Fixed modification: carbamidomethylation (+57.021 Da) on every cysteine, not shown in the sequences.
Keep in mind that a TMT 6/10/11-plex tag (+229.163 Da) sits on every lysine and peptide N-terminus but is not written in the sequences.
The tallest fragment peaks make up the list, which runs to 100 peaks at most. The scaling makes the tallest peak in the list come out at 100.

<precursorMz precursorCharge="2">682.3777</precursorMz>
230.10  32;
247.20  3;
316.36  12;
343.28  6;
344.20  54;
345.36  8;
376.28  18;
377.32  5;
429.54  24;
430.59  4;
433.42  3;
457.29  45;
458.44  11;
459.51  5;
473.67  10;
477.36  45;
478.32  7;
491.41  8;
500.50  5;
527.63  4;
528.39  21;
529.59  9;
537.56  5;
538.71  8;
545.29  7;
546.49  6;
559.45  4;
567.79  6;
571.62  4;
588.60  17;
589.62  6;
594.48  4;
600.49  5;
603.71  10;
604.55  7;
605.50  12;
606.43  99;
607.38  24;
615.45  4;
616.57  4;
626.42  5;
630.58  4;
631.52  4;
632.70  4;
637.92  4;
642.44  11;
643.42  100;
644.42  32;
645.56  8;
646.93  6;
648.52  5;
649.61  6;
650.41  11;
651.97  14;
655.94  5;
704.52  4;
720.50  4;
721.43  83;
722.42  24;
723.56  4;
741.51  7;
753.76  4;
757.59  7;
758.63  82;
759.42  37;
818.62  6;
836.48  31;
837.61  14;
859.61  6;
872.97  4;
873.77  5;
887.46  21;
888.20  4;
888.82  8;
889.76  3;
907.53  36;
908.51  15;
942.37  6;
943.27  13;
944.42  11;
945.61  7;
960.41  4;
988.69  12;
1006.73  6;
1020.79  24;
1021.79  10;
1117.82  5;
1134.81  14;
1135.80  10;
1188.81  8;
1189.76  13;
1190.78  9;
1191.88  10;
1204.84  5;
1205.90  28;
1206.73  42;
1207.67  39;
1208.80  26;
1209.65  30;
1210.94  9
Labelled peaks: 376.28: y1 +K | 477.36: y2 +T | 606.43: y3 +E | 721.43: y4 +D | 836.48: y5 +D | 907.53: y6 +A | 344.20: b1 +N | 457.29: b2 +L | 528.39: b3 +A | 643.42: b4 +D | 887.46: b6 +DE | 704.52: y4-NH3 | 626.42: b4-NH3 | 741.51: b5-NH3 | 316.36: a1 | 500.50: a3 | 615.45: a4 | 377.32: y1 iso1 | 458.44: b2 iso1 | 478.32: y2 iso1 | 529.59: b3 iso1 | 607.38: y3 iso1 | 644.42: b4 iso1 | 722.42: y4 iso1 | 837.61: y5 iso1 | 908.51: y6 iso1
Peptide candidates:
#1 NLADDETK - 99%
Formula: C52[13C]8H100N12[15N]2O21
Explained intensity: 47%
Backbone bonds with an ion: 7 of 7
Source protein: Prohibitin (PCAL00307_LOCUS4047, A0A7S3ZNB9)
Protein positions: 310-317
Taxon: Pelagomonas calceolata
Residues the ladder does not order: none

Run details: The sample was obtained from Pelagomonas calceolata. Conditions of this sample: strain: CCMP1756; material: cells; medium: Aquil synthetic seawater; mixed conditions: iron replete, deplete and resupply at high and low light, day and night, plus pooled reference; fraction: 9. Proteins were digested with trypsin. The instrument was LTQ Orbitrap Velos, and the fragmentation method was CID. MS2 resolution: low (0.5 m/z tolerance).